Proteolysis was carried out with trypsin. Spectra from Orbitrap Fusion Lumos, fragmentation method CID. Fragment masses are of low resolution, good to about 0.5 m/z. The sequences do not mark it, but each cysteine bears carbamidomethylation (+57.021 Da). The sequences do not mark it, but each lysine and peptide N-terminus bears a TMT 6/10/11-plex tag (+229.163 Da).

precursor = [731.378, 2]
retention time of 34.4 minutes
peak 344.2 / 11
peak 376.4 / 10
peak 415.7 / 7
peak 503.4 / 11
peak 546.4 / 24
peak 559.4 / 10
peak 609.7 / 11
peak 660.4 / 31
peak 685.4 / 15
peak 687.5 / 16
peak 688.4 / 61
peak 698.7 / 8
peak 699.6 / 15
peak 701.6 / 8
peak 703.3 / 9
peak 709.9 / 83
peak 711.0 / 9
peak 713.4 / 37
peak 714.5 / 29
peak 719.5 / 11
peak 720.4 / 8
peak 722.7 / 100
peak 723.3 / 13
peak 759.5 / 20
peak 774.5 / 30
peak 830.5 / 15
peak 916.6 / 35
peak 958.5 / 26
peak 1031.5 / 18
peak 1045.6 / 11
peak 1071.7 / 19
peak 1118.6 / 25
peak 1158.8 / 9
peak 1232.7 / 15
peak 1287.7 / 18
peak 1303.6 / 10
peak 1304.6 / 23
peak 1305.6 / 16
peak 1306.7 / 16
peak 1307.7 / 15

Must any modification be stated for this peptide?
No, nothing to report.

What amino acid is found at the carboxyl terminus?
R = arginine.

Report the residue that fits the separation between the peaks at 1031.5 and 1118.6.
The gap amounts to 87.1; the matching residue is serine (S) at residue mass 87.0.

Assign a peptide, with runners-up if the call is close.
NSGAEAAQLSER (firm)

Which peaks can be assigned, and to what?
parent-H2O++ 722.7; b5 688.4; a5 660.4; y7 774.5; b8 958.5; y11 1118.6; b6 759.5; b9 1071.7; y10 1031.5; b11 1287.7; b7 830.5; y6-H2O 685.4; b1 344.2; b4 559.4; b10 1158.8; b7++ 415.7

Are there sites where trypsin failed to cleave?
No missed sites.

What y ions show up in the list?
y7, y10 and y11.